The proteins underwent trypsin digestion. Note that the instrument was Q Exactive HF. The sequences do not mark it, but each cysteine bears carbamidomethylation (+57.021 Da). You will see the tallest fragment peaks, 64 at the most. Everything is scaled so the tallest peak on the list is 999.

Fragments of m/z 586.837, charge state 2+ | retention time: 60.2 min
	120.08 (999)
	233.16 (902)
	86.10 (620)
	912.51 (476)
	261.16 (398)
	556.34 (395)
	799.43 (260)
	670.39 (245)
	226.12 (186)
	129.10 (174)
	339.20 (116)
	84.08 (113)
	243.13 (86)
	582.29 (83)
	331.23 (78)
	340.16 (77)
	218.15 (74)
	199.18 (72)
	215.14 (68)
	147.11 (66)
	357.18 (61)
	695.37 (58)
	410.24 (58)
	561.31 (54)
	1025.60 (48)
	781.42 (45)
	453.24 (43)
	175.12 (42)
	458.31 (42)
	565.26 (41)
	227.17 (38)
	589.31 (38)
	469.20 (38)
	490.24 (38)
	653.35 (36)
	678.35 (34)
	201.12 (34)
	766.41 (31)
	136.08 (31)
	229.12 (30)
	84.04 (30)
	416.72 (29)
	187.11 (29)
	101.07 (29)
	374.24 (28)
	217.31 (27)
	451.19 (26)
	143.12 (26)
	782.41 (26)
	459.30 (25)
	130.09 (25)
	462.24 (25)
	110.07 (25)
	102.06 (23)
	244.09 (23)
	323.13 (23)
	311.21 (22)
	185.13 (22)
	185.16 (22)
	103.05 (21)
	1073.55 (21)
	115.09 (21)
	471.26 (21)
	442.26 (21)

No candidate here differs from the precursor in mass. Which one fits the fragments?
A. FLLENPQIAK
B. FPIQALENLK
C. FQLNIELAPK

A: FLLENPQIAK. The b and y ions that match come to 11 for A, 5 for B and 2 for C.

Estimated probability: 0.99
Peak assignments: {"84.04": "immonium E-H2O", "84.08": "immonium K-NH3", "86.10": "immonium L/I", "101.07": "immonium Q", "102.06": "immonium E", "120.08": "immonium F", "129.10": "y_1-H2O", "130.09": "y_1-NH3", "147.11": "y_1", "185.13": "internal IA", "199.18": "internal LL-CO", "201.12": "y_2-NH3", "215.14": "internal LE-CO", "218.15": "y_2", "226.12": "internal PQ", "227.17": "internal LL", "233.16": "a_2", "243.13": "internal LE", "244.09": "internal EN", "261.16": "b_2", "331.23": "y_3", "339.20": "internal PQI", "340.16": "internal NPQ", "357.18": "internal LEN", "374.24": "b_3", "410.24": "internal PQIA", "442.26": "y_4-NH3", "453.24": "internal NPQI", "459.30": "y_4", "469.20": "internal ENPQ", "556.34": "y_5", "670.39": "y_6", "781.42": "y_7-H2O", "799.43": "y_7", "912.51": "y_8", "1025.60": "y_9"}